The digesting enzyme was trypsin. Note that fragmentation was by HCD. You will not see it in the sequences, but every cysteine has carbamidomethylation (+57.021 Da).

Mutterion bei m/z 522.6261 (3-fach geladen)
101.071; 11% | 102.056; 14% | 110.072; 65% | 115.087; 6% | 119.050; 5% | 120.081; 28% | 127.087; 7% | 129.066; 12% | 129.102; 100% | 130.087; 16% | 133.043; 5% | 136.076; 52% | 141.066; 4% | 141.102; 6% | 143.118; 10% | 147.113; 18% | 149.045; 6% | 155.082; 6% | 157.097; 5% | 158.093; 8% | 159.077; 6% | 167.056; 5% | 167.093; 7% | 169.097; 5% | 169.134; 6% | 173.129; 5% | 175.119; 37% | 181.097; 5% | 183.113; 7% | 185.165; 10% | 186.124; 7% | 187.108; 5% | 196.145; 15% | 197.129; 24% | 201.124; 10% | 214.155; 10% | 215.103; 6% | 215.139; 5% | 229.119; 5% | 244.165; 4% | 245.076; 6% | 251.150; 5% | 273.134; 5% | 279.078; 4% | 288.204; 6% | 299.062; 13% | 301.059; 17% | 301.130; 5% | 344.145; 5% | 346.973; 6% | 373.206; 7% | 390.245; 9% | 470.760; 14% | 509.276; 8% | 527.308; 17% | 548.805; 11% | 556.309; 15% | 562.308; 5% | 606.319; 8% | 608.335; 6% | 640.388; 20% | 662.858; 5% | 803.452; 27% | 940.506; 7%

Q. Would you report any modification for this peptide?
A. No modifications to list.

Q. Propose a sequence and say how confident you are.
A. QILDGVHYLHSKR
Estimated confidence: firm

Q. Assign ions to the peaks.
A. 175.119 = y_1+ +R, 390.245 = y_3+ +SK, 527.308 = y_4+ +H, 640.388 = y_5+ +L, 803.452 = y_6+ +Y, 940.506 = y_7+ +H, 470.760 = y_7++, 548.805 = y_9++ +GV, 606.319 = y_10++ +D, 662.858 = y_11++ +L, 158.093 = y_1-NH3+, 509.276 = b_5-H2O+, 608.335 = b_6-H2O+, 373.206 = b_7-H2O++, 101.071 = a_1+, 214.155 = a_2+, 129.102 = int. GV-CO, 157.097 = int. GV, 201.124 = int. LD-CO, 229.119 = int. LD, 251.150 = int. LH, 273.134 = int. HY-CO, 301.130 = int. HY, 110.072 = Imm-H, 136.076 = Imm-Y

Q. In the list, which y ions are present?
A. y1, y3, y4, y5, y6, y7, y9, y10 and y11.

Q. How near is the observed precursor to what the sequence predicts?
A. From the calculated m/z, 522.6231, an error of +5.8 ppm follows.

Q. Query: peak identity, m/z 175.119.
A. The m/z 175.119 peak is y_1+, meaning the last residue (R), charge 1+.

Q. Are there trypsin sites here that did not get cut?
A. 1 (after K12).